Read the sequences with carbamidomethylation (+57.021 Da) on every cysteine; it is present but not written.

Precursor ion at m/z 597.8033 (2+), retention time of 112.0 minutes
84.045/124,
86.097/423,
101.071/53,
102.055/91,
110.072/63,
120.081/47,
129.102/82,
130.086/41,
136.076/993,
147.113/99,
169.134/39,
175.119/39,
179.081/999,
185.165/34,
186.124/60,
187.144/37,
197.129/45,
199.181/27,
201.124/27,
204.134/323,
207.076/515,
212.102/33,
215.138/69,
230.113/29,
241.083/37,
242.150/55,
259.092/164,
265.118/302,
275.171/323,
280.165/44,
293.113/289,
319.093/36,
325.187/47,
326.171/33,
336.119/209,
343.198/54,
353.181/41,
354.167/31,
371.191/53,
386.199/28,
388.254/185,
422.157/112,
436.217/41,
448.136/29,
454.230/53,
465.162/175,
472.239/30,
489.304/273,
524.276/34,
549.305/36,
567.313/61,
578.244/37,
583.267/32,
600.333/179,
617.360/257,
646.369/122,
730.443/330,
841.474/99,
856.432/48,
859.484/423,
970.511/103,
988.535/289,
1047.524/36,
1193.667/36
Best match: [+43.0058]-YEELQTLAGK (prob. 0.70)
Observed mass: 1193.592 Da
Identified fragments:
- imm(E-18), 84.045
- imm(L/I), 86.097
- imm(Q), 101.071
- imm(E), 102.055
- y1-18, 129.102
- y1-17, 130.086
- imm(Y), 136.076
- y1, 147.113
- a1, 179.081
- y2-18, 186.124
- int. TL-28, 187.144
- int. TL-18, 197.129
- y2, 204.134
- b1, 207.076
- int. QT-18, 212.102
- int. TL, 215.138
- int. QT, 230.113
- int. EE-18, 241.083
- int. LQ, 242.150
- int. EE, 259.092
- y3, 275.171
- int. LQT-18, 325.187
- b2, 336.119
- int. LQT, 343.198
- int. ELQ-18, 353.181
- int. ELQ, 371.191
- y4, 388.254
- b3, 465.162
- int. ELQT, 472.239
- y5, 489.304
- b4, 578.244
- y6-17, 600.333
- y6, 617.360
- y7, 730.443
- y8-18, 841.474
- y8, 859.484
- y9-18, 970.511
- y9, 988.535

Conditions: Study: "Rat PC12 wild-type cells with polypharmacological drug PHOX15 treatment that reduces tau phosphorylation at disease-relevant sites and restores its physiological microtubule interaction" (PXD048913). Origin (species): Rattus norvegicus. Enzymatic digestion was performed using trypsin. Which instrument? Q Exactive.